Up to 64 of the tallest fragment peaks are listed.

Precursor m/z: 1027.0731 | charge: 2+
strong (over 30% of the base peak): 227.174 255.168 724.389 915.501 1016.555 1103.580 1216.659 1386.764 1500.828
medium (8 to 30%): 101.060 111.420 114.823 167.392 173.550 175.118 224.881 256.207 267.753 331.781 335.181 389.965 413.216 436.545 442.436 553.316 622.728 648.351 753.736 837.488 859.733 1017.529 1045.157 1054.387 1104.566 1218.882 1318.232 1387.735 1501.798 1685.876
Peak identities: 175.118 y1 +R, 648.351 y5, 915.501 y8 +PAV, 1016.555 y9 +T, 1103.580 y10 +S, 1216.659 y11 +L, 1386.764 y13 +GI, 1500.828 y14 +N, 1685.876 y16 +GQ, 255.168 b2 +[Acetyl]-LV, 724.389 b7, 837.488 b8 +I, 227.174 a2
Candidate: [Acetyl]-LVIGQNGILSTPAVSC[Carbamidomethyl]IIR
Confidence: 0.99
Intensity explained: 66% | Taxon: Homo sapiens | Order not shown by the fragments: L1-V2, G4-Q5, P12-V14, S15-I18

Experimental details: This sample is of Homo sapiens origin. Protease: trypsin. Ions fragmented via HCD.